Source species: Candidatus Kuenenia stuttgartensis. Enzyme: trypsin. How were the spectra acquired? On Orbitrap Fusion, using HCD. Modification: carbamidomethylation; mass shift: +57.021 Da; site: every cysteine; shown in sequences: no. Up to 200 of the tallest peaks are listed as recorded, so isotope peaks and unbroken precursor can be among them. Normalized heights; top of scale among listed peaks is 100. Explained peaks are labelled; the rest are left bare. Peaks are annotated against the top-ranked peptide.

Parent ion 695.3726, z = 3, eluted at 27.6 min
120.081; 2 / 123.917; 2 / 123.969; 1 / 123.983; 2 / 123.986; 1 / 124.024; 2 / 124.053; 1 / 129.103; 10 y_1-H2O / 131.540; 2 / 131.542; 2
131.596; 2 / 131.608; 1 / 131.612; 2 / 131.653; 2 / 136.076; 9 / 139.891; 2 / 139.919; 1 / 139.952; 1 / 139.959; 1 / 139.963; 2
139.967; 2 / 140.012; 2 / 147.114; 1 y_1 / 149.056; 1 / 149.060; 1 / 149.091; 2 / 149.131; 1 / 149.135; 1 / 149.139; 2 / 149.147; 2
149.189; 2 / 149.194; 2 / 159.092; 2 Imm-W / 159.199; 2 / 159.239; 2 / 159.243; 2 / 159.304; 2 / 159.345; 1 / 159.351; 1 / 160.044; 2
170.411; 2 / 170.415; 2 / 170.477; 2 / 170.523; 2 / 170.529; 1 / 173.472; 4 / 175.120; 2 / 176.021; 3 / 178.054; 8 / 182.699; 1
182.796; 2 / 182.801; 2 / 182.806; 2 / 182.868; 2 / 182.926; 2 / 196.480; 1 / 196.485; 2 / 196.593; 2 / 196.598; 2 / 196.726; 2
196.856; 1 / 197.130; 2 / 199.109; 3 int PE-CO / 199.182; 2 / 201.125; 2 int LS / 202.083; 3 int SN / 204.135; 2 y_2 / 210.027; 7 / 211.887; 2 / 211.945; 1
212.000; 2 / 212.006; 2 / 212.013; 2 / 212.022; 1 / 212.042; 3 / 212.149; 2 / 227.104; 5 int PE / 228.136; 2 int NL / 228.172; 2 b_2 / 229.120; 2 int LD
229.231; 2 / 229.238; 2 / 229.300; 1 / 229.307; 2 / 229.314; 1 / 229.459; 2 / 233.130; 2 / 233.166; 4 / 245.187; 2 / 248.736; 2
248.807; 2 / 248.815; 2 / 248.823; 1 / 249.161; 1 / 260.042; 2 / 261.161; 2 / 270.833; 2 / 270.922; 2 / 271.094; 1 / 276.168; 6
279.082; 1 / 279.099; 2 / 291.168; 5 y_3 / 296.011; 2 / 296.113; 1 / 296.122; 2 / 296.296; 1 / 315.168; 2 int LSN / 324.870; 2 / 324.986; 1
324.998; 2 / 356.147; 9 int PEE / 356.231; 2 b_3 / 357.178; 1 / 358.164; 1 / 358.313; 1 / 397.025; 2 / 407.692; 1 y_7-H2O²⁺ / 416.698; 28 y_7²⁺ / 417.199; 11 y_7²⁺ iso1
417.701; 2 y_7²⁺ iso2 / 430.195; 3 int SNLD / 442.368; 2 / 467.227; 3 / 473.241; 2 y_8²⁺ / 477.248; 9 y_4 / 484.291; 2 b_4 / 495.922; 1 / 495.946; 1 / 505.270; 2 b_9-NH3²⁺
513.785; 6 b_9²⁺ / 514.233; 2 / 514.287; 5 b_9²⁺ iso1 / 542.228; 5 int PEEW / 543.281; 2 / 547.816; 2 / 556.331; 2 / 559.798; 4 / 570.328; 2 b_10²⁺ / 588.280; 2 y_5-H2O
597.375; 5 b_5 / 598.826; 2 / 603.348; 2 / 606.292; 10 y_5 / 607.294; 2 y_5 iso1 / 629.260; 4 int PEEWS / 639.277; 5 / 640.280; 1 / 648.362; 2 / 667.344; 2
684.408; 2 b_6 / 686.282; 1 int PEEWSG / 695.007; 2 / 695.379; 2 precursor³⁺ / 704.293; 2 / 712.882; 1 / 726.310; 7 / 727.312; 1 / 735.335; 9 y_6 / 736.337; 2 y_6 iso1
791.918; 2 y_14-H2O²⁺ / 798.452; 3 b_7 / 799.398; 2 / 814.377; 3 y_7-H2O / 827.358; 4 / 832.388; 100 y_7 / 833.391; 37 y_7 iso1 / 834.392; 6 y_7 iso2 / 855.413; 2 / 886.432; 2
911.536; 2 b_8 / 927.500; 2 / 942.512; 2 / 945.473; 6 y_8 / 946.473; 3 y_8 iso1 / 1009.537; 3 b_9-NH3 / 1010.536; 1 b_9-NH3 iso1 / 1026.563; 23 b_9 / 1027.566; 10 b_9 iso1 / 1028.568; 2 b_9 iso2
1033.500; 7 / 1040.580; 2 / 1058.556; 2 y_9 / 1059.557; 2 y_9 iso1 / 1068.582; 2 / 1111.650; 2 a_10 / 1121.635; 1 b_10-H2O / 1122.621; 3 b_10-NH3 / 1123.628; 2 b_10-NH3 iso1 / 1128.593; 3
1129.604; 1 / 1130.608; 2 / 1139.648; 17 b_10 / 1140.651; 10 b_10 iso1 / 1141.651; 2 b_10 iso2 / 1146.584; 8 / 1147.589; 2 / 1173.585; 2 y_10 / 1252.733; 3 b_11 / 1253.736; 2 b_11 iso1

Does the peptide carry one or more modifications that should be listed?
No modifications to list.

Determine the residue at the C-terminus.
Lysine, written K.

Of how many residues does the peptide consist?
18 residues in total.

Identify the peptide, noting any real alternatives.
1. VKQQLSNLDLIPEEWSGK (prob. 99%)